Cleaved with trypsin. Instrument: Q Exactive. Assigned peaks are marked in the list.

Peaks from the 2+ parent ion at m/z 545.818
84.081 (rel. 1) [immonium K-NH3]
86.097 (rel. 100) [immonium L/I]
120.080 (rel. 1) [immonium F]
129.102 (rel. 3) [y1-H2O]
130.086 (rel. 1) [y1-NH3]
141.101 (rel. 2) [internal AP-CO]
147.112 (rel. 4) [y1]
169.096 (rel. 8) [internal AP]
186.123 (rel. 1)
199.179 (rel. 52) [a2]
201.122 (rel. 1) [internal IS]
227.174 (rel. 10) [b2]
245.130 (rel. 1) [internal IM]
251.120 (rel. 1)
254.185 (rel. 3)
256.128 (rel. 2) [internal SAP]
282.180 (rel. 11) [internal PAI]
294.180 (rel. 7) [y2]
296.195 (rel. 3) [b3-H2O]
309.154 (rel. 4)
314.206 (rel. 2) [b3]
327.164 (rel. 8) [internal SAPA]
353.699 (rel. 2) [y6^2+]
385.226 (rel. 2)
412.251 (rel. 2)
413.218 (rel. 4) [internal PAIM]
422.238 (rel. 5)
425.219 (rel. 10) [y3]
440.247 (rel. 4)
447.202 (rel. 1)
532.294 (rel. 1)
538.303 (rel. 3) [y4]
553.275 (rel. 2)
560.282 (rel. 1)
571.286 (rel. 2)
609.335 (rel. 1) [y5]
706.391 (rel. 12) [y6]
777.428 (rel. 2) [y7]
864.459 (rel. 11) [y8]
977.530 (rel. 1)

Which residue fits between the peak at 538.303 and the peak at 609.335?
They sit 71.032 apart, and that matches alanine (A) (residue mass 71.037).

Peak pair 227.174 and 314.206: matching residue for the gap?
Observed 87.032, residue mass 87.032, matched to serine (S).

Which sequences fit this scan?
{"IISAPAIMFK": "99%"}

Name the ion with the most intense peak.
It is immonium L/I at m/z 86.097: the immonium ion of leucine or isoleucine.

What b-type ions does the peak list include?
b2 and b3.